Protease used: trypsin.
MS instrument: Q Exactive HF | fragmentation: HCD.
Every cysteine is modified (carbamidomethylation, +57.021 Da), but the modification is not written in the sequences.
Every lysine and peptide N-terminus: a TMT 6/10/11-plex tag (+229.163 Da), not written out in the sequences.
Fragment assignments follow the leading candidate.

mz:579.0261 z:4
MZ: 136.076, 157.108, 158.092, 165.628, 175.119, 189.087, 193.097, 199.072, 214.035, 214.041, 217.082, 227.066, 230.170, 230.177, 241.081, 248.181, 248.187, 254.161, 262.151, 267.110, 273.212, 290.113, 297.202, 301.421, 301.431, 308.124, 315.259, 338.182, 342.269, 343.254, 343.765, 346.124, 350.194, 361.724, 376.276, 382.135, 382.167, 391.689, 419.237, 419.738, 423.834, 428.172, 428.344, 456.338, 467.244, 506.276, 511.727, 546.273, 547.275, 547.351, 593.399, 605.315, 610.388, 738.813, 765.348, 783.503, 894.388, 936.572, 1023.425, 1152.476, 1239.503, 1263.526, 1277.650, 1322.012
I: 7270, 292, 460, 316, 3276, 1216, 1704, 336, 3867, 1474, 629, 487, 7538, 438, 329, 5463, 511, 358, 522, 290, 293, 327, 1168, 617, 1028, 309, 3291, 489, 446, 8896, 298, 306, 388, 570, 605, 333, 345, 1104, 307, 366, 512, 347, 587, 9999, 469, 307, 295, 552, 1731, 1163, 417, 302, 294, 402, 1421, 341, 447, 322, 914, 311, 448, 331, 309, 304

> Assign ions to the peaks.
y1 +R: 175.119
y2 +Y: 338.182
y5++ +CRQ: 391.689
y11++: 738.813
b1 +I: 343.254
b2 +I: 456.338
b3 +H: 593.399
b3++: 297.202
b4++ +E: 361.724
b5++ +D: 419.237
y1-H2O: 157.108
y1-NH3: 158.092
y4-NH3: 605.315
y5-NH3: 765.348
y6-NH3: 894.388
y7-NH3: 1023.425
y7-H2O++: 511.727
y8-NH3: 1152.476
y9-NH3: 1239.503
a1: 315.259
a2: 428.344
internal SE-CO: 189.087
internal SE-H2O: 199.072
internal SE: 217.082
internal HE: 267.110
internal GYS-H2O: 290.113
internal GYS: 308.124
internal SEE: 346.124
internal HED: 382.135
Y immonium: 136.076
intact tag: 230.170

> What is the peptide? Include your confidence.
IIHEDGYSEEECRQYR (very high, 99%)

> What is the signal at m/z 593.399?
m/z 593.399, ion b3, the first 3 residues (IIH), charge 1+.

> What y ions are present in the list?
y1, y2, y5 and y11.